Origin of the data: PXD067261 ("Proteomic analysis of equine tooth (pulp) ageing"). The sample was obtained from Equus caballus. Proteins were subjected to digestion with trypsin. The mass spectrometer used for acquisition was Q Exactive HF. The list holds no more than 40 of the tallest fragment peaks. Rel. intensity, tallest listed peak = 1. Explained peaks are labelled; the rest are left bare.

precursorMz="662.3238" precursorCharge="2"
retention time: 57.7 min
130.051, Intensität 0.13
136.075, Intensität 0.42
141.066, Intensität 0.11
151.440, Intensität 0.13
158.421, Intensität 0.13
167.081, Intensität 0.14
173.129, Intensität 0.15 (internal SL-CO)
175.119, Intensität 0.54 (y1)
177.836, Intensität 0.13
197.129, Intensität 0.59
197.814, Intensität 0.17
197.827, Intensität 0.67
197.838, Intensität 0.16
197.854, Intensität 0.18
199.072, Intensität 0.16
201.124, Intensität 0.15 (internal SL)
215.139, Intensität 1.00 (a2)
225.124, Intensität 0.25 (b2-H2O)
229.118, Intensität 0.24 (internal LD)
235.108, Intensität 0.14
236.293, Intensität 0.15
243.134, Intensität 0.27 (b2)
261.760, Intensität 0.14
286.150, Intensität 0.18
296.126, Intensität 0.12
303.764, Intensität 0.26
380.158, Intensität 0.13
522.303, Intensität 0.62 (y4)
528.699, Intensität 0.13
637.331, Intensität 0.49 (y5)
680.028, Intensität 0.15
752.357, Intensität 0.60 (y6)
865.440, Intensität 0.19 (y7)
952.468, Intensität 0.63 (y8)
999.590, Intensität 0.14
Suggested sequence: ELESLDDVFTR, confident, 99%
Mods: none
Monoisotopic mass: 1322.6354 Da
Explained intensity: 52%
Bonds covered: 7 of 10
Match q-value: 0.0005
Protein match: Neudesin (NENF, F7DSF7)
Location: 121-131
Stretches of unproven order: E1-L2, V8-T10